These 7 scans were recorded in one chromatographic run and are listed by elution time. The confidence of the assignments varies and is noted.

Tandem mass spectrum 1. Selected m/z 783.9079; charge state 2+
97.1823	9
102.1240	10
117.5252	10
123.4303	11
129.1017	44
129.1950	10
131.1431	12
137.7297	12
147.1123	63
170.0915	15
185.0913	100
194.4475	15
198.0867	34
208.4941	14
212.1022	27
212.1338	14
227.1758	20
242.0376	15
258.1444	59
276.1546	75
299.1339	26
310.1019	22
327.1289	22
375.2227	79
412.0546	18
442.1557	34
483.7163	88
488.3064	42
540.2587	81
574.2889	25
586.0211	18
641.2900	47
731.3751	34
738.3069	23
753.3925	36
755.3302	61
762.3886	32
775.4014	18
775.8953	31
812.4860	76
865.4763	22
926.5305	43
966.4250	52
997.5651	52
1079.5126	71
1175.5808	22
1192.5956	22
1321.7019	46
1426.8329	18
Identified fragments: 129.10 -> y1-H2O; 147.11 -> y1; 170.09 -> a2; 198.09 -> b2; 212.10 -> internal NP; 227.18 -> internal LI; 258.14 -> y2-H2O; 276.15 -> y2; 299.13 -> a3; 310.10 -> b3-NH3; 327.13 -> b3; 375.22 -> y3; 442.16 -> b4; 483.72 -> b9^2; 488.31 -> y4; 540.26 -> b10^2; 641.29 -> b6; 738.31 -> b7-NH3; 755.33 -> b7; 775.40 -> p-NH3^2; 812.49 -> y7; 926.53 -> y8; 966.43 -> b9; 997.57 -> y9; 1079.51 -> b10; 1192.60 -> b11
What it could be:
  [Delta:H(2)C(2)]-NGEDKANPNLIVEK	0.75
  other	0.25
Neutral mass: 1565.801 Da

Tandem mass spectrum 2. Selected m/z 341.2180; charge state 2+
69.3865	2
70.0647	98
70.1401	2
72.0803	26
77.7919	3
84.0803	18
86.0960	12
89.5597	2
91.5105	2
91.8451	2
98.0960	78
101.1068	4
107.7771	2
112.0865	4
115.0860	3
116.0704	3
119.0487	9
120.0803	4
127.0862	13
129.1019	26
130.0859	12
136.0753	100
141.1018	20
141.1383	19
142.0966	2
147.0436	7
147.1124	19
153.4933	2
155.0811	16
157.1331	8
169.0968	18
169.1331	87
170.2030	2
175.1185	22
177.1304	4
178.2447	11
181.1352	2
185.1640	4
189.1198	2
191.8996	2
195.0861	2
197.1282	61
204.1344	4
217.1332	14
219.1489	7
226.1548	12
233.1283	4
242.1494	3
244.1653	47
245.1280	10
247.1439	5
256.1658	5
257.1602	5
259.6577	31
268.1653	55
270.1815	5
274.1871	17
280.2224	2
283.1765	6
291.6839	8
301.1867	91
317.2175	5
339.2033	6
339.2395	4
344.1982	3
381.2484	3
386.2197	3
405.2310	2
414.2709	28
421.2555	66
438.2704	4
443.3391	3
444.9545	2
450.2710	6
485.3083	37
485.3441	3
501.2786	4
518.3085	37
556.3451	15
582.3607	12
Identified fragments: 70.06 -> imm P; 72.08 -> imm V; 84.08 -> imm K-NH3; 86.10 -> imm L/I; 98.10 -> a1; 101.11 -> imm K; 127.09 -> internal GP-CO; 129.10 -> y1-H2O; 130.09 -> y1-NH3; 147.11 -> y1; 155.08 -> internal GP; 169.13 -> a2; 197.13 -> b2; 226.15 -> y2-H2O; 242.15 -> internal AIG; 244.17 -> y2; 256.17 -> internal AAI; 268.17 -> b3; 283.18 -> y3-H2O; 301.19 -> y3; 339.20 -> internal AIGP; 381.25 -> b4; 414.27 -> y4; 438.27 -> b5; 485.31 -> y5; 556.35 -> y6
What it could be:
  [Delta:H(2)C(2)]-VAAIGPK	0.85
  other	0.15
PTMs: an acetaldehyde adduct on the N-terminus; Bonds covered: 6 of 6; Neutral mass: 680.421 Da

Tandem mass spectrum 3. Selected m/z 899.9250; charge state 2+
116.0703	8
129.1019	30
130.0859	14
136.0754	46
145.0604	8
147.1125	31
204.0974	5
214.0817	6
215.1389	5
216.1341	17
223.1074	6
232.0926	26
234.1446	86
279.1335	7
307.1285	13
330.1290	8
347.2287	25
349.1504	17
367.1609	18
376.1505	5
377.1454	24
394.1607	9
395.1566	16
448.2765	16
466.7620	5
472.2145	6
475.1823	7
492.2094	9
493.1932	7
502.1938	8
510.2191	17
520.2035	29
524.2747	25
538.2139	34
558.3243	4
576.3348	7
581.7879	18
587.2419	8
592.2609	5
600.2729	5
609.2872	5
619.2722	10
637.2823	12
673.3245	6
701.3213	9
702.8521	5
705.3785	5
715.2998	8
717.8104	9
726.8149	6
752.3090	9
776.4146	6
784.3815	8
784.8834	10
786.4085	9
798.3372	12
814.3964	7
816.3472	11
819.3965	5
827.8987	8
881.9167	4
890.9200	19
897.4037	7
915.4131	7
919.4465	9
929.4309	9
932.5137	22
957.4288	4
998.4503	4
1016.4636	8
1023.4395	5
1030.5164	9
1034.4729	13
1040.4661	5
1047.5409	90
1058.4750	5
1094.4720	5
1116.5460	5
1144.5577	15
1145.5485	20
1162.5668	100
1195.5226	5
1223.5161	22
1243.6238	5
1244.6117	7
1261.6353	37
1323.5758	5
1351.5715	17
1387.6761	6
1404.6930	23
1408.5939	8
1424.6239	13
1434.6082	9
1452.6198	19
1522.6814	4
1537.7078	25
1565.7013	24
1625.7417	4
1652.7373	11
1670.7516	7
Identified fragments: 129.10 -> y1-H2O; 130.09 -> y1-NH3; 136.08 -> imm Y; 145.06 -> b2; 147.11 -> y1; 204.10 -> a3; 214.08 -> b3-H2O; 215.14 -> internal TL; 216.13 -> y2-H2O; 232.09 -> b3; 234.14 -> y2; 347.23 -> y3; 367.16 -> a4; 377.15 -> b4-H2O; 395.16 -> b4; 448.28 -> y4; 466.76 -> y8^2; 472.21 -> internal EN[Deamidated]RA; 524.27 -> y9^2; 558.32 -> y5-H2O; 576.33 -> y5; 702.85 -> y12^2; 705.38 -> y6; 717.81 -> b13-H2O^2; 726.81 -> b13^2; 752.31 -> b7; 776.41 -> y7; 784.38 -> y13^2; 784.88 -> y13^2 isotope; 827.90 -> y14^2; 890.92 -> p-H2O^2; 932.51 -> y8; 1023.44 -> b9; 1030.52 -> y9-NH3; 1047.54 -> y9; 1094.47 -> b10; 1195.52 -> a11; 1223.52 -> b11; 1323.58 -> a12; 1351.57 -> b12; 1387.68 -> y12-NH3; 1404.69 -> y12; 1424.62 -> a13; 1434.61 -> b13-H2O; 1452.62 -> b13; 1537.71 -> a14; 1565.70 -> b14; 1652.74 -> b15
What it could be:
  SGSYEVEN[Deamidated]RAEQTLSK	0.50
  SGSYEVN[Deamidated]ERAEQTLSK	0.20
  other	0.30
Neutral mass: 1797.835 Da

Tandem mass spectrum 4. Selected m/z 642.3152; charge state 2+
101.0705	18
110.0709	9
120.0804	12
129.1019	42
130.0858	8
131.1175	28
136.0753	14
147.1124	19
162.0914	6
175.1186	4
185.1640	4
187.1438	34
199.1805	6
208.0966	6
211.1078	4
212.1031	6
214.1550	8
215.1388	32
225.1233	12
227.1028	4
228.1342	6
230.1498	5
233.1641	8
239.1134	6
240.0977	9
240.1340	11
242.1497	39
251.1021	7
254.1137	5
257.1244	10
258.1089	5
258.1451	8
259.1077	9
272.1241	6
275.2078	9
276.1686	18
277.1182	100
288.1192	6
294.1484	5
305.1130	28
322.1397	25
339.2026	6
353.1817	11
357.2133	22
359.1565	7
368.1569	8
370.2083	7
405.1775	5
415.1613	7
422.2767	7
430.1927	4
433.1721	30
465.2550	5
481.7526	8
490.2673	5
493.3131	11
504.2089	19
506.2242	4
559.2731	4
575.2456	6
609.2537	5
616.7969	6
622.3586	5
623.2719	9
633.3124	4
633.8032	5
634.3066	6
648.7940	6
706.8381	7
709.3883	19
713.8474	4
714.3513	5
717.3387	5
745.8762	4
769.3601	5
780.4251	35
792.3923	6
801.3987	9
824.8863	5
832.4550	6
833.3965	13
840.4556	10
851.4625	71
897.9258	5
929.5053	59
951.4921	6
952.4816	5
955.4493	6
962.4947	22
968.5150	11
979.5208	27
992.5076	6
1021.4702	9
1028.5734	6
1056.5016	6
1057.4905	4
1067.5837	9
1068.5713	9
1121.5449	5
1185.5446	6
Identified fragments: 101.07 -> imm Q; 120.08 -> imm F; 129.10 -> y1-H2O; 130.09 -> y1-NH3; 136.08 -> imm Y; 147.11 -> y1; 275.21 -> y2; 277.12 -> a2; 288.12 -> internal ASE; 305.11 -> b2; 359.16 -> internal AASE; 405.18 -> a3; 415.16 -> b3-H2O; 422.28 -> y3; 433.17 -> b3; 481.75 -> y9-NH3^2; 490.27 -> y9^2; 493.31 -> y4; 504.21 -> b4; 575.25 -> b5; 622.36 -> y5; 633.31 -> p-H2O^2; 633.80 -> p-NH3^2; 634.31 -> p-NH3^2 isotope; 709.39 -> y6; 780.43 -> y7; 851.46 -> y8; 962.49 -> y9-NH3; 979.52 -> y9
What it could be:
  [Delta:H(2)C(2)]-DYQAASEAFKK	0.80
  other	0.20
Neutral mass: 1282.616 Da

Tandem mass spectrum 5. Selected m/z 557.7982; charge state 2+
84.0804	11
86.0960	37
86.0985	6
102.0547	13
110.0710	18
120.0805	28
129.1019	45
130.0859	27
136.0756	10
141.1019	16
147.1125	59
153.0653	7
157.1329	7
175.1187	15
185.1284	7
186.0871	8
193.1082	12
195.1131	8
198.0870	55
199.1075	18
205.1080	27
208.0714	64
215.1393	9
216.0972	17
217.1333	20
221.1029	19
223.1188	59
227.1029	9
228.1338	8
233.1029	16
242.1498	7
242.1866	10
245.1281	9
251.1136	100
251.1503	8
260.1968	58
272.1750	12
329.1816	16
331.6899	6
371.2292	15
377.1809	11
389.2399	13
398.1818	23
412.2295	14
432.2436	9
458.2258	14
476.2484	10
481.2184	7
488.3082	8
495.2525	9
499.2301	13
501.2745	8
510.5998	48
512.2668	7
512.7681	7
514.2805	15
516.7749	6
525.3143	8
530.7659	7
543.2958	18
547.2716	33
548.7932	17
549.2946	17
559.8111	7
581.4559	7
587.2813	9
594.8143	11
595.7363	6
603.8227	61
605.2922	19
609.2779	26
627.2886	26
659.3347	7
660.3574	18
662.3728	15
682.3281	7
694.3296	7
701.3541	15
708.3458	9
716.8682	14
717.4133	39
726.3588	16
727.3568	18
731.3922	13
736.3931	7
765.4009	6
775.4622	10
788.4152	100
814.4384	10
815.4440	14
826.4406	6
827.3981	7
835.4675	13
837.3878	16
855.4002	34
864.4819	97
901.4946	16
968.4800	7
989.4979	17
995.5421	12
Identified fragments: 84.08 -> imm K-NH3; 86.10 -> imm L/I; 102.05 -> imm E; 110.07 -> imm H; 120.08 -> imm F; 129.10 -> y1-H2O; 130.09 -> y1-NH3; 147.11 -> y1; 223.12 -> a2; 228.13 -> internal QV; 233.10 -> b2-H2O; 242.19 -> y2-H2O; 251.11 -> b2; 260.20 -> y2; 329.18 -> internal TQV; 371.23 -> y3-H2O; 377.18 -> internal FTQ; 389.24 -> y3; 398.18 -> b3; 458.23 -> internal TQVE; 476.25 -> internal FTQV; 481.22 -> b4-H2O; 488.31 -> y4; 499.23 -> b4; 501.27 -> y8^2; 548.79 -> p-H2O^2; 549.29 -> p-H2O^2 isotope; 609.28 -> b5-H2O; 627.29 -> b5; 708.35 -> b6-H2O; 717.41 -> y6; 726.36 -> b6; 837.39 -> b7-H2O; 855.40 -> b7; 864.48 -> y7; 968.48 -> b8
What it could be:
  [Delta:H(2)C(2)]-SHFTQVEIK	0.90
PTMs: an acetaldehyde adduct on the N-terminus; Bonds covered: 8 of 8; Neutral mass: 1113.582 Da

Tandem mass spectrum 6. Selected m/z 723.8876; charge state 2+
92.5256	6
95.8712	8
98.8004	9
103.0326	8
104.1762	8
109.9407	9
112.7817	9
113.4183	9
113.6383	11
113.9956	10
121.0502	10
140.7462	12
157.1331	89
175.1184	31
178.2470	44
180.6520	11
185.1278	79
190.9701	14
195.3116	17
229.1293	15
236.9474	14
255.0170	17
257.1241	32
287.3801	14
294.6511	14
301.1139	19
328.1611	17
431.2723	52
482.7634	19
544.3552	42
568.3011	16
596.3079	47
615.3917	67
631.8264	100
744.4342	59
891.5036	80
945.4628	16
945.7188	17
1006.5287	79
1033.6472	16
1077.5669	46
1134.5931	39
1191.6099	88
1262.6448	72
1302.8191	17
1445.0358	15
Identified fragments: 157.13 -> a2; 175.12 -> y1; 185.13 -> b2; 257.12 -> internal AGGA; 301.11 -> internal GGAD; 431.27 -> y3; 544.36 -> y4; 596.31 -> y11^2; 615.39 -> y5; 631.83 -> y12^2; 744.43 -> y6; 891.50 -> y7; 1006.53 -> y8; 1077.57 -> y9; 1134.59 -> y10; 1191.61 -> y11; 1262.64 -> y12
What it could be:
  ALAGGADFEAIAK[Carbamidomethyl]R	0.75
  other	0.25
Neutral mass: 1445.761 Da

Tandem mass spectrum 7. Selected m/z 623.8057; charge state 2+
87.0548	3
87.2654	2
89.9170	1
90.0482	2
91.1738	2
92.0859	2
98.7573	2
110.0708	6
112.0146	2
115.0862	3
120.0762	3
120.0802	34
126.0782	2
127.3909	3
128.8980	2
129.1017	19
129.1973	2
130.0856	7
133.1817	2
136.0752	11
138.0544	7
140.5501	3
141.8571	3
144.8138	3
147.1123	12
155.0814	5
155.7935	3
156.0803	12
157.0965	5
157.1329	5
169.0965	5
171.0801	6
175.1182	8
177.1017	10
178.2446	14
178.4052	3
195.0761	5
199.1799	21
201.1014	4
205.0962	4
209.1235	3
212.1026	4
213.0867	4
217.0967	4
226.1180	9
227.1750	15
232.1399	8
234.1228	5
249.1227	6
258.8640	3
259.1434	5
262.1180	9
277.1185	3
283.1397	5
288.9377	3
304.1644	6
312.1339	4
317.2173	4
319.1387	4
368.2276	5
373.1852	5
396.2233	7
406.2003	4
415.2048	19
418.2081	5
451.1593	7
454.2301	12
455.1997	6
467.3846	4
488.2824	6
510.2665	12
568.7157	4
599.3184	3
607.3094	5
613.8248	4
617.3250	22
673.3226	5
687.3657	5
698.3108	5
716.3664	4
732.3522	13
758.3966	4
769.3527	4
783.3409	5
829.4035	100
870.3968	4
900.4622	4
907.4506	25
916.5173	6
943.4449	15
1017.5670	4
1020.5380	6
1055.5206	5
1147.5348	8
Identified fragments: 87.05 -> imm N; 120.08 -> imm F; 129.10 -> a2; 157.10 -> b2; 175.12 -> y1; 232.14 -> y2; 304.16 -> b3; 319.14 -> internal GFN; 406.20 -> y7-H2O^2; 415.20 -> y7^2; 418.21 -> b4; 488.28 -> y4; 599.32 -> y5-H2O; 617.33 -> y5; 732.35 -> y6; 829.40 -> y7; 943.44 -> y8; 1147.53 -> y10
What it could be:
  VGFNPDEE[Methyl]IGR	0.85
  other	0.15
PTMs: methylation on E8; Molecular formula: C54H83N15O19; Bonds covered: 9 of 10; Neutral mass: 1245.597 Da

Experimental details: Source species: Prevotella intermedia ATCC 25611 = DSM 20706. Conditions of this sample: strain: ATCC 25611. Cleaved with trypsin. Recorded on Orbitrap Fusion Lumos.